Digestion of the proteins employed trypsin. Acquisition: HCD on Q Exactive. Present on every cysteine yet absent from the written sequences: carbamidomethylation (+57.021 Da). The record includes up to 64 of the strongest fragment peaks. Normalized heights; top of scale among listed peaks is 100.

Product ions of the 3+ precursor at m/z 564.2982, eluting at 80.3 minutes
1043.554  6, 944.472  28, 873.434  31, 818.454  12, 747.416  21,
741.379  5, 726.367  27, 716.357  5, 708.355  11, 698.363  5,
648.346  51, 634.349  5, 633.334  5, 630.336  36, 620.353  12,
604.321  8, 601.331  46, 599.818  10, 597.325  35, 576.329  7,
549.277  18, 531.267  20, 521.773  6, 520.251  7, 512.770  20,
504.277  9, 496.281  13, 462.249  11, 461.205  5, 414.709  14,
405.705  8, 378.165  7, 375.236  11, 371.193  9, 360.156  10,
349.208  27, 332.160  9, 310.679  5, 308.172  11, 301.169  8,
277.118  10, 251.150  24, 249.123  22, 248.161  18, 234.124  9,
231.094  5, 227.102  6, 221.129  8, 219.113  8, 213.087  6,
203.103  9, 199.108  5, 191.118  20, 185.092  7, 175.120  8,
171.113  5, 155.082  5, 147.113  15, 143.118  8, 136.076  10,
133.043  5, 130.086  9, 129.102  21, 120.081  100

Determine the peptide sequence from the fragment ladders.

Precursor neutral mass is 1689.873 Da (m/z 564.2982, charge state 3+).

Take water plus a proton (19.018) as the start and read the y series from the C-terminus:
y1 147.113: +128.095 = K
y2 248.161: +101.048 = T
y3 349.208: +101.047 = T
y4 496.281: +147.073 = F
y5 597.325: +101.044 = T
y6 726.367: +129.042 = E
y7 873.434: +147.067 = F
y8 944.472: +71.038 = A
Final y -> MH+: 746.41 = an unassigned stretch

Starting from a proton (1.007), the b series reads from the N-terminus:
b2 251.150: +250.143 = a mass that would fit H + L/I
b3 308.172: +57.022 = G
b5 462.249: +154.077 = a mass that would fit G + P
b6 549.277: +87.028 = S
b7 648.346: +99.069 = V
b8 747.416: +99.070 = V
b9 818.454: +71.038 = A

The steps fix {250.143}G{154.077}SVVAFETFTTK, where a mass stands for residues that they leave open.

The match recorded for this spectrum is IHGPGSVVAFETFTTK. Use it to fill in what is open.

IH weighs 250.143, for the gap of 250.143.
PG weighs 154.074, for the gap of 154.077.
Calculated mass 1689.873 Da; observed 1689.873 Da.

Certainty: 99%
Labelled peaks: [(120.081, "imm(F)"), (648.346, "b7"), (630.336, "b7-H2O"), (597.325, "y5"), (873.434, "y7"), (944.472, "y8"), (726.367, "y6"), (349.208, "y3"), (251.150, "b2"), (249.123, "TF internal"), (747.416, "b8"), (129.102, "y1-H2O"), (191.118, "AF-CO internal"), (531.267, "b6-H2O"), (248.161, "y2"), (549.277, "b6"), (147.113, "y1"), (496.281, "y4"), (818.454, "b9"), (620.353, "a7"), (462.249, "b5"), (708.355, "y6-H2O"), (308.172, "b3"), (277.118, "FE internal"), (360.156, "FET-H2O internal"), (130.086, "y1-NH3"), (203.103, "TT internal"), (143.118, "VA-CO internal"), (221.129, "TF-CO internal"), (219.113, "AF internal"), (185.092, "TT-H2O internal"), (378.165, "FET internal"), (155.082, "GP internal"), (171.113, "VA internal")]
Further peaks fit a co-eluting peptide: RGYNIHSLTVGITEDPEISR/4 at m/z 565.04, with y1 175.120, y3 375.236, y4 504.277, y5 601.331, b5 604.321, y6 716.357, b6 741.379